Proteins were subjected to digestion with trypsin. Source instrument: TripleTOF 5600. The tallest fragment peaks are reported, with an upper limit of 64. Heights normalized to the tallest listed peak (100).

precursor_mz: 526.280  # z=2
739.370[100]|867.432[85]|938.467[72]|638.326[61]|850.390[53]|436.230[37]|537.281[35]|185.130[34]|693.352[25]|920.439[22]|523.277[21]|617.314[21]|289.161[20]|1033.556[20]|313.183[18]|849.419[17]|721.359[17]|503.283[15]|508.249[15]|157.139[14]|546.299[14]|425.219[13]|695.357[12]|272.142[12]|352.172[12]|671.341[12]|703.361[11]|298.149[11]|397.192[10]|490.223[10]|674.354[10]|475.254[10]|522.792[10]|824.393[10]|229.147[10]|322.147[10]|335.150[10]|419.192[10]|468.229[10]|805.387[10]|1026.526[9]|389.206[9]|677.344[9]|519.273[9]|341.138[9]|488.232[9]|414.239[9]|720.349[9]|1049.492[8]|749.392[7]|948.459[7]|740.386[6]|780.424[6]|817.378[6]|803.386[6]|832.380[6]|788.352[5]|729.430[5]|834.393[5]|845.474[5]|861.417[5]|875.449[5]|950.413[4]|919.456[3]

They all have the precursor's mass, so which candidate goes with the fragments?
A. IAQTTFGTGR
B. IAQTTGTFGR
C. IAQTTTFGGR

Final answer: C, IAQTTTFGGR. The matched b and y ions number 8 for A, 8 for B and 10 for C.

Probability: 0.99
Marked peaks: 739.370 (y7); 867.432 (y8); 938.467 (y9); 638.326 (y6); 850.390 (y8-NH3); 436.230 (y4); 537.281 (y5); 185.130 (b2); 289.161 (y3); 313.183 (b3); 849.419 (y8-H2O); 721.359 (y7-H2O); 425.219 (y8-H2O++); 519.273 (y5-H2O); 414.239 (b4); 803.386 (b8-NH3)